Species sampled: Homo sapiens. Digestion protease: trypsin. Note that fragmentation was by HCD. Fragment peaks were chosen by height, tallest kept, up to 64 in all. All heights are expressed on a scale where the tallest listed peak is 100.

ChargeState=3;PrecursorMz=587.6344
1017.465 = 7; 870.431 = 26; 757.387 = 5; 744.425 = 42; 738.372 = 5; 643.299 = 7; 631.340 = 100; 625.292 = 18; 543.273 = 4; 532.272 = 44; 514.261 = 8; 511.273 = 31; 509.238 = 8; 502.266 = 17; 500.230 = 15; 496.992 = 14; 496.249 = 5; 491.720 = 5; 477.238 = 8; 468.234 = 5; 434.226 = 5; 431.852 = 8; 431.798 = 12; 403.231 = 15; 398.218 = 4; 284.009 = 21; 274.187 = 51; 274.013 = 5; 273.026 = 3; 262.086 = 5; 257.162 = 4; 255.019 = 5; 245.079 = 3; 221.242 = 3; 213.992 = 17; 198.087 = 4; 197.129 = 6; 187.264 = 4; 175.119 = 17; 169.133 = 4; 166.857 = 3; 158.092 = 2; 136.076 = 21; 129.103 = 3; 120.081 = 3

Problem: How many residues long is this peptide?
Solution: Residues: 14.

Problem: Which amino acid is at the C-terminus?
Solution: It is arginine (R).

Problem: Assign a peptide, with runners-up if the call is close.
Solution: EIRDELNM[Oxidation]IVEEVR (99%)

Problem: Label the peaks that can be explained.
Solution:
- 175.119: y_1
- 274.187: y_2
- 403.231: y_3
- 532.272: y_4
- 631.340: y_5
- 744.425: y_6
- 514.261: b_4
- 643.299: b_5
- 870.431: b_7
- 1017.465: b_8
- 509.238: b_8(2+)
- 158.092: y_1-NH3
- 257.162: y_2-NH3
- 496.249: b_4-H2O
- 625.292: b_5-H2O
- 738.372: b_6-H2O
- 500.230: b_8-H2O(2+)
- 245.079: internal DE
- 262.086: internal NM[Oxidation]

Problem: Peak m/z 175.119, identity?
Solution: The peak at m/z 175.119 is y_1: the last residue (R), charge 1+.

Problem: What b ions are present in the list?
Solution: b4, b5, b7 and b8.

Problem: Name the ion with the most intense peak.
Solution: m/z 631.340: y_5, the last 5 residues (VEEVR), charge 1+.

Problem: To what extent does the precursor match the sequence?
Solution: Theoretical m/z 587.6331; mass error +2.2 ppm.